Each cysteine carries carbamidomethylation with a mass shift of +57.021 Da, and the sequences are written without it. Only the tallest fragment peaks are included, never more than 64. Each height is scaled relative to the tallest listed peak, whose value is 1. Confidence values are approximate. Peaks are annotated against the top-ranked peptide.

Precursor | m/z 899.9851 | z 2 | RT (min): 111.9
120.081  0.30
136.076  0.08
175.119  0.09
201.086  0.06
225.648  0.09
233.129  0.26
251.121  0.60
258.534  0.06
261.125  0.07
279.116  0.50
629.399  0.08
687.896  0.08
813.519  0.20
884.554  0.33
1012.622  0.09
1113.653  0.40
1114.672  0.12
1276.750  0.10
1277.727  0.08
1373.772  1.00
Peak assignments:
* 175.119 = y1 +R
* 629.399 = y5
* 813.519 = y7 +AL
* 884.554 = y8 +A
* 1012.622 = y9 +Q
* 1113.653 = y10 +T
* 1373.772 = y12 +PY
* 279.116 = b2 +MF
* 251.121 = a2
* 233.129 = int. PY-CO
* 261.125 = int. PY
* 120.081 = Imm-F
* 136.076 = Imm-Y
Best candidate: MFFPYTQAALLLVER (99%)
Calculated mass: 1797.9488 Da
Matched intensity: 87%
Cleavages seen: 8 of 14
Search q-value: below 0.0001
Source protein: Uncharacterized protein (A0A3Q7JDN9)
Taxon: Solanum lycopersicum
Neutral mass: 1797.956 Da
Stretches of unproven order: M1-F2, P4-Y5, A9-L10, L11-E14

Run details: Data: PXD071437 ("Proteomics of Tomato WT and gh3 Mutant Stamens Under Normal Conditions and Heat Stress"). The analysed material came from Solanum lycopersicum. Conditions of this sample: strain: Micro-Tom; material: stamens from 10 mm floral buds. The peptides come from proteins digested with trypsin. Instrument for these spectra: Q Exactive.